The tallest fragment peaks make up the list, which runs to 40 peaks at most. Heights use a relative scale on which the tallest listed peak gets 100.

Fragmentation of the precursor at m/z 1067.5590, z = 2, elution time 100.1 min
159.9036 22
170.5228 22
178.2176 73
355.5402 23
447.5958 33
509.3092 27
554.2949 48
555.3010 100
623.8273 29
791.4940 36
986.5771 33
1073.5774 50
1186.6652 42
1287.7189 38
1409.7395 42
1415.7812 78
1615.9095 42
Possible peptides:
1. TMGTQTVQTISVGLQTEALR (0.90)
PTMs: none | Error: -3.1 ppm | Protein match: Microtubule cross-linking factor 1 (MTCL1, Q9Y4B5) | Protein positions: 1635-1654 | Observed mass: 2133.103 Da | Order not fixed by the main ion series: T1-Q5, T6-V7, V12-R20
Fragment matches: 986.5771 y9; 1073.5774 y10; 1186.6652 y11; 1287.7189 y12; 1415.7812 y13; 1615.9095 y15

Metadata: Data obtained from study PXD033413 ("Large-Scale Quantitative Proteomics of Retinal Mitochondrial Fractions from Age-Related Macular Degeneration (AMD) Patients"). The analysed material came from Homo sapiens. Experimental condition: material: retinal pigment epithelium, organelle-enriched fraction; clinical group: early AMD (Minnesota Grading System stage 2). Protease for the digest: trypsin. Instrument used: Orbitrap Fusion Lumos.